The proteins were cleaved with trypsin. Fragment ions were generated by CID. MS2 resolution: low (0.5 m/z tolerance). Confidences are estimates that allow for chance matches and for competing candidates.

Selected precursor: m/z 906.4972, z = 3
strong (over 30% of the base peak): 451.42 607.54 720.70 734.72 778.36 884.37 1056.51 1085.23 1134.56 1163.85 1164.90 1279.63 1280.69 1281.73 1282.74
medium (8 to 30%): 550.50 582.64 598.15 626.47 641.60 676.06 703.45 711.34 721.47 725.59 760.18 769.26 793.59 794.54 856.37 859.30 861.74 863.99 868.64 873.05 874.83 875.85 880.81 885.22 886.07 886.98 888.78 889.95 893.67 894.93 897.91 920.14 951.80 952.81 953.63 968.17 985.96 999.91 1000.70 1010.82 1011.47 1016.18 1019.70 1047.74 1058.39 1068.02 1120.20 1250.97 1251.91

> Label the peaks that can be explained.
  778.36 b8^2+
  1281.73 b6
  884.37 b10^2+
  1163.85 y8
  1282.74 b6 isotope
  720.70 y4
  1056.51 b13^2+
  1134.56 b15^2+
  734.72 b7^2+
  451.42 y1
  607.54 y3
  1164.90 y8 isotope
  951.80 y6
  769.26 b8-H2O^2+
  598.15 b5^2+
  999.91 b12^2+
  880.81 y5
  641.60 b6^2+
  1250.97 y9
  550.50 y2
  582.64 y8^2+
  952.81 y6 isotope
  1251.91 y9 isotope

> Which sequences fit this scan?
(+304.21)-K(+304.21)QEAESWSPDAC(+57.02)LGVK(+304.21), 0.99